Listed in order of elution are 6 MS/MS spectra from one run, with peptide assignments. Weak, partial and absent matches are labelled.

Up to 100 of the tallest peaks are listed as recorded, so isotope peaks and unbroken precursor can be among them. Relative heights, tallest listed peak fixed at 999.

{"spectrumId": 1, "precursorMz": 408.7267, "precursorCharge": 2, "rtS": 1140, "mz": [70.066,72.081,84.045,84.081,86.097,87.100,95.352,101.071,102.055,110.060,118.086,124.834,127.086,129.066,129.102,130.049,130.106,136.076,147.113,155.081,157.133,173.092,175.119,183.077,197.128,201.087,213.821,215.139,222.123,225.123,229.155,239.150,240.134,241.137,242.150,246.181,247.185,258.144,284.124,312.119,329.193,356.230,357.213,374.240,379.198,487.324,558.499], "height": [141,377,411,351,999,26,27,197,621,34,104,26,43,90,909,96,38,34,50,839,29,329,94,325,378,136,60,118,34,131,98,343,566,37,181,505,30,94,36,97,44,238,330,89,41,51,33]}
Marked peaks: 72.081 imm. V, 84.045 imm. E-H2O, 84.081 imm. K-NH3, 86.097 imm. L/I, 87.100 imm. L/I M+1, 101.071 imm. Q, 102.055 a1, 118.086 y1, 173.092 a2, 183.077 b2-H2O, 201.087 b2, 229.155 y2-NH3, 242.150 internal IQ, 246.181 y2, 247.185 y2 M+1, 312.119 b3-H2O, 356.230 y3-H2O, 357.213 y3-NH3, 374.240 y3, 487.324 y4
Sequence: EAEIQKV (0.85); else none of these (0.15)
Chemical formula: C35H61N9O13
Precursor mass error: -0.0 ppm
Bond coverage: 5 of 6

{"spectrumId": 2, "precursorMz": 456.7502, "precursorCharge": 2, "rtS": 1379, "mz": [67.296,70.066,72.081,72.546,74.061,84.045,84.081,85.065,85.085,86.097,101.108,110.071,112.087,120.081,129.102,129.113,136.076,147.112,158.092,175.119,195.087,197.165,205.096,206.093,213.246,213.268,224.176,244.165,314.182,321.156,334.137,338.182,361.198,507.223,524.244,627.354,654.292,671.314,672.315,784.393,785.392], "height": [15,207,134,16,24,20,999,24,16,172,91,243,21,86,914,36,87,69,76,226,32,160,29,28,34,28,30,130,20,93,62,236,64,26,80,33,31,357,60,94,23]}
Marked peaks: 84.045 imm. E-H2O, 84.081 imm. K-NH3, 85.085 imm. K-NH3 M+1, 86.097 imm. L/I, 101.108 a1, 112.087 imm. R-NH3, 120.081 imm. F, 129.113 imm. R, 136.076 imm. Y, 158.092 y1-NH3, 175.119 y1, 224.176 b2-H2O, 321.156 y2-NH3, 334.137 internal FGE, 338.182 y2, 507.223 y4-NH3, 524.244 y4, 654.292 y5-NH3, 671.314 y5, 672.315 y5 M+1, 784.393 y6, 785.392 y6 M+1
Sequence: KIFGEYR (0.95)
Chemical formula: C43H65N11O11
Precursor mass error: -0.7 ppm
Bond coverage: 5 of 6
Protein: (R)-ethylmalonyl-CoA mutase (SAMN04488557_0097, A0A1I7MTN2)

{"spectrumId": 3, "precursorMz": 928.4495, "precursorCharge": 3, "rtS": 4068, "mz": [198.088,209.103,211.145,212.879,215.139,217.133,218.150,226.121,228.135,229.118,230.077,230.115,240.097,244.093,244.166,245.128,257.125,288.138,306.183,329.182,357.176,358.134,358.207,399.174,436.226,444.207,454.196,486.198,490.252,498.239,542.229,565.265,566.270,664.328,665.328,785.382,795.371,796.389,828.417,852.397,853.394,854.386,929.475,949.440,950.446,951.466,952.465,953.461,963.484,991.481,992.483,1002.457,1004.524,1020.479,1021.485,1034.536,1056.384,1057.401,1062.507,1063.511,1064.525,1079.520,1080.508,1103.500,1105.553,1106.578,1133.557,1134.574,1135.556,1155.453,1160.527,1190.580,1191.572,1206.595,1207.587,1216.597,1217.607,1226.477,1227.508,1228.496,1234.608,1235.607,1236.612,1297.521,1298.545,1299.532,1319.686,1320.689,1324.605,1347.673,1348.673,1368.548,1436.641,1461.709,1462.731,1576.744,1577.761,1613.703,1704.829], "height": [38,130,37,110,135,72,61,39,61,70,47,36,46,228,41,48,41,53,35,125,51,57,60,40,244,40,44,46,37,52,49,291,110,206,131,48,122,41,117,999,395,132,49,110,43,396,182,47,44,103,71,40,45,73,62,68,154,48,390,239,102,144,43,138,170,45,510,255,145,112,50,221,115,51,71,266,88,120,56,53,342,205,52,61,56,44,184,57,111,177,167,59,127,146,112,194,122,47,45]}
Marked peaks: no ion series assigned
Sequence: no reliable match

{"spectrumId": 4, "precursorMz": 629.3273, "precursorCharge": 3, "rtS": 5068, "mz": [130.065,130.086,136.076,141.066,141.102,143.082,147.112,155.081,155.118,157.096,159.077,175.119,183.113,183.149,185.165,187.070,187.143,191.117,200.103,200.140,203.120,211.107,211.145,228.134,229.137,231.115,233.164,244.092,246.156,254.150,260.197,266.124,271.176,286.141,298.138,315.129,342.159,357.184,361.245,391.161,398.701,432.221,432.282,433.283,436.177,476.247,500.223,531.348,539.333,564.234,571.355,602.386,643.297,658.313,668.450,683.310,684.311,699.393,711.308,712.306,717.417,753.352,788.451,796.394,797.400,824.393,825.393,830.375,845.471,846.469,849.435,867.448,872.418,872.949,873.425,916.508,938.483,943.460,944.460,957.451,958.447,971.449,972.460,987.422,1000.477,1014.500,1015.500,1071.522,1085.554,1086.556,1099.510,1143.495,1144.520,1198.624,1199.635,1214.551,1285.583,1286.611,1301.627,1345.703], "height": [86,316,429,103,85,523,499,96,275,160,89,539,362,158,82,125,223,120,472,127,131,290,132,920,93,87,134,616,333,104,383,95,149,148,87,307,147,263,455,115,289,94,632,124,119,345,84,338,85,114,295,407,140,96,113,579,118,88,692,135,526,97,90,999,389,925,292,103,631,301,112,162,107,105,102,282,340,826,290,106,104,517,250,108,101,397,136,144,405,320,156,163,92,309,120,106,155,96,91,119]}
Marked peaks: no ion series assigned
Sequence: no confident match

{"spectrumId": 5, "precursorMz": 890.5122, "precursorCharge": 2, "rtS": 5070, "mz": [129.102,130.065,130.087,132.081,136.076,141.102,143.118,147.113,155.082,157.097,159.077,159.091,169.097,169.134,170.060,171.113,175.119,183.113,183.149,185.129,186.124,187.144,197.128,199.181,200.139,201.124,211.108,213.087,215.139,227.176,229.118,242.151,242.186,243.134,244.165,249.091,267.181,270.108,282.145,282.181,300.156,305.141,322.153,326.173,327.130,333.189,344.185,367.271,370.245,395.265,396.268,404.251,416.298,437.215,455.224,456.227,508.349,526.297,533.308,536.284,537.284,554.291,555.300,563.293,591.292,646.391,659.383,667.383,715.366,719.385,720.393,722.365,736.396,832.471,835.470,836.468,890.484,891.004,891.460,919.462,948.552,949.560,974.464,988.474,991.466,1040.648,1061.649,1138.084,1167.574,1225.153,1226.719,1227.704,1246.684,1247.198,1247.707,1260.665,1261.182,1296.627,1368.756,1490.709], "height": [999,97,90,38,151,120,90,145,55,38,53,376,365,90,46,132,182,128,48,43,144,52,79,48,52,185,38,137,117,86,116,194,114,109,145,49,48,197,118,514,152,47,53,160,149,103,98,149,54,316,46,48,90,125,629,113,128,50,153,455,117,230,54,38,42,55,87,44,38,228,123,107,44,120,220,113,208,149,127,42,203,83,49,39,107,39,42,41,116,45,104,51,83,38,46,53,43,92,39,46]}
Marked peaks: no ion series assigned
Sequence: no confident match

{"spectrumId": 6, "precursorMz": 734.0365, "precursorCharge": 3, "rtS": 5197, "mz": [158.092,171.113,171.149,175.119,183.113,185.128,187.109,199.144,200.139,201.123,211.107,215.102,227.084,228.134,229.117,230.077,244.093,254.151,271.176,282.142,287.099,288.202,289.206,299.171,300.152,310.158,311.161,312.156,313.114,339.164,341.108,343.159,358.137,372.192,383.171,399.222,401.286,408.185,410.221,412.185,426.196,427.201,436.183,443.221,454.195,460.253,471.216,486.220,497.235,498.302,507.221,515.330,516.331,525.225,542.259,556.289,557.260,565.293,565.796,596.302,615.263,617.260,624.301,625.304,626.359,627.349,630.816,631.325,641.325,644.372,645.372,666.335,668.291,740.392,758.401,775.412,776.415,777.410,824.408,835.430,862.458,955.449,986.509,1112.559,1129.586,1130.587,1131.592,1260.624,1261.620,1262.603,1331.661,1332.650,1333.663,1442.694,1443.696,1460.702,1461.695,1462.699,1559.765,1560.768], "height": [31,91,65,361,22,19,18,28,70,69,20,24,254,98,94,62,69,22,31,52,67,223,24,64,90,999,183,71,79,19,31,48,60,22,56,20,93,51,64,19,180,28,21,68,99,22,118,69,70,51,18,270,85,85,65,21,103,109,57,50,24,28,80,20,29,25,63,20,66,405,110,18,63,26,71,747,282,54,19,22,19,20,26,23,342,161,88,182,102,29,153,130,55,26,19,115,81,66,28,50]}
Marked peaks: no ion series assigned
Sequence: no peptide assigned

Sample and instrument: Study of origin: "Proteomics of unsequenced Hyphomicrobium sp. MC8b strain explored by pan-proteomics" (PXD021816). In terms of species, the sample is from Hyphomicrobium sp. MC8b. Recorded for this sample: strain: MC8b; material: cells; medium: mineral minimal medium; time: exponential phase; genome: PRJEB40967. Protein digestion was performed with trypsin. The peptides were measured on Q Exactive HF.